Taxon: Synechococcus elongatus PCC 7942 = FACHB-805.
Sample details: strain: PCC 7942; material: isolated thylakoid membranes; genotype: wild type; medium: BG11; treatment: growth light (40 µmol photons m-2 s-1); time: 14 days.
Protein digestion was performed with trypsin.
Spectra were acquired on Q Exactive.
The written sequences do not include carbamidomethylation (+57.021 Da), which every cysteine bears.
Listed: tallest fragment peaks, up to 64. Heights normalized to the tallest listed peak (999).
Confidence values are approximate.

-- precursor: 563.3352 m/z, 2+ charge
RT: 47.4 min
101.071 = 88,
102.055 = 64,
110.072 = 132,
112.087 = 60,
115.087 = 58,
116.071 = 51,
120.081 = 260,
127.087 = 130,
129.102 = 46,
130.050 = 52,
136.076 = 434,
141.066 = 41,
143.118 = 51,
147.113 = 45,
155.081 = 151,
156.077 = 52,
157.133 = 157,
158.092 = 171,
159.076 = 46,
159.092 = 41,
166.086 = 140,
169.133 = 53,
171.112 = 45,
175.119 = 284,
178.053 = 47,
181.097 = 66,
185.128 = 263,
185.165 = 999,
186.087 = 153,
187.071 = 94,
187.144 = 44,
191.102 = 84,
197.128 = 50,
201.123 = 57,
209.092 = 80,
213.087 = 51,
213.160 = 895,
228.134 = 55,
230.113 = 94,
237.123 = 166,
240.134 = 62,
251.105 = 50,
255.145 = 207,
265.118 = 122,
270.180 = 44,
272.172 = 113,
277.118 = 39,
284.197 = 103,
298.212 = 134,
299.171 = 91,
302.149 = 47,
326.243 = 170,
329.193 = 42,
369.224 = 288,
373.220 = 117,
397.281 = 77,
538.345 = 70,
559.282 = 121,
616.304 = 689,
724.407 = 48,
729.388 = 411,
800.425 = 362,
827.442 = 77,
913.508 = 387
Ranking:
1. LVLALGGETPR (secure)
Modified residues: none | Elemental formula: C50H88N14O15 | Precursor error: +0.4 ppm | Intensity explained: 63% | Species: Synechococcus elongatus
Labelled peaks: 102.055 -> immonium E; 112.087 -> immonium R-NH3; 143.118 -> int. LG-CO; 157.133 -> int. LA-CO; 158.092 -> y1-NH3; 159.076 -> int. GE-CO; 171.112 -> int. LG; 175.119 -> y1; 185.128 -> int. LA; 185.165 -> a2; 187.071 -> int. GE; 213.160 -> b2; 228.134 -> int. LGG; 255.145 -> y2-NH3; 272.172 -> y2; 284.197 -> int. VLA; 298.212 -> int. LAL; 299.171 -> int. ALGG; 326.243 -> b3; 373.220 -> y3; 397.281 -> b4; 559.282 -> y5; 616.304 -> y6; 729.388 -> y7; 800.425 -> y8; 913.508 -> y9